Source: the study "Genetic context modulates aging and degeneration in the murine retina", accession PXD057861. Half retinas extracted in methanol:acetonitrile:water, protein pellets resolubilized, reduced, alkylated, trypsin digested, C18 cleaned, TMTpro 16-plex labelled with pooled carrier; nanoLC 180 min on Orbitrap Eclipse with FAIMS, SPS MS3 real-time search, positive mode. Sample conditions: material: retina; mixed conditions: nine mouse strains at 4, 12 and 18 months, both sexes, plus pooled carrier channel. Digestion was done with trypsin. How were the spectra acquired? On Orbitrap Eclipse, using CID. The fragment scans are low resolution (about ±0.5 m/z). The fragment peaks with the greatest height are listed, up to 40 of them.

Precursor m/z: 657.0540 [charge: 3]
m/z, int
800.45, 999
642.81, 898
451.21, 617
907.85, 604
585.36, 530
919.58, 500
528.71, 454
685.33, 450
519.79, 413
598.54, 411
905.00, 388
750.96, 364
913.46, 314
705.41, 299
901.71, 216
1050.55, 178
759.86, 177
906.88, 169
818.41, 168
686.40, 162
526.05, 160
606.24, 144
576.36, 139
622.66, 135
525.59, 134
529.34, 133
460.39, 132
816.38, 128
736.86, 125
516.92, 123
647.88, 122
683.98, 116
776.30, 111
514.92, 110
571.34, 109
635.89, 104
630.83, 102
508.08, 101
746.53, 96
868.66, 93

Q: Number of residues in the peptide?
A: Its length is 12 residues.

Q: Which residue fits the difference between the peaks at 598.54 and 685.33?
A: Spacing 86.79 -> serine (S), residue mass 87.03.

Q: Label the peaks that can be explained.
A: y1 (451.21), b6²⁺ (460.39), y6-H2O²⁺ (516.92), b7-H2O²⁺ (519.79), y6²⁺ (526.05), b7²⁺ (528.71), y7²⁺ or b8-H2O²⁺ (576.36), b8²⁺ (585.36), y2 (598.54), b3 (606.24), b9²⁺ (642.81), y3 (685.33), b4 (705.41), b11-H2O²⁺ (750.96), b11²⁺ (759.86), y11²⁺ (776.30), y4 (800.45), b5 (818.41), y5 (913.46), b6 (919.58), y6 (1050.55)

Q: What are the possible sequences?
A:
* [TMTpro]-IMGVLTHLDSFK[TMTpro] (confident, 99%)

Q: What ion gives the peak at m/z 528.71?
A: Ion b7²⁺ is the peak at m/z 528.71: the first 7 residues (IMGVLTH), charge 2+.

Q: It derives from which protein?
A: MKIAA0187 protein (Bms1, Q6ZQH0), residues 182 to 193.